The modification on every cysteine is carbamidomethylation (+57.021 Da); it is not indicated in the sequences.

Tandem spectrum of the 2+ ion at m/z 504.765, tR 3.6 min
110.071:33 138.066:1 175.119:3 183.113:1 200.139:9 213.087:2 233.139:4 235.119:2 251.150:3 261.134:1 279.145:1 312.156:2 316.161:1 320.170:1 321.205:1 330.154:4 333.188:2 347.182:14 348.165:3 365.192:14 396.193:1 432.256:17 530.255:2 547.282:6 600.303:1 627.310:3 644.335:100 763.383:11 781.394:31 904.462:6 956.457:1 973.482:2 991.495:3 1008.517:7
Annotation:
175.119 y1 +R
333.188 y3 +TG
432.256 y4 +V
547.282 y5 +D
644.335 y6 +P
781.394 y7 +H
365.192 b3 +NLH
316.161 y3-NH3
530.255 y5-NH3
627.310 y6-NH3
763.383 y7-H2O
347.182 b3-H2O
348.165 b3-NH3
200.139 a2
1008.517 precursor
213.087 PD internal
235.119 HP internal
251.150 LH internal
312.156 PDV internal
110.071 Imm-H
Best hit: NLHPDVTGR (99%)
Modifications: none
Molecular formula: C42H69N15O14
Theoretical neutral mass: 1007.5148 Da
Bond coverage: 6 of 8
Measured neutral mass: 1007.515 Da

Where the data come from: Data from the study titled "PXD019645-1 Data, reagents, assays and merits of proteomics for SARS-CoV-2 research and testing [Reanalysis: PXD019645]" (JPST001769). Protein digestion was performed with trypsin. These spectra were measured on Orbitrap Fusion Lumos.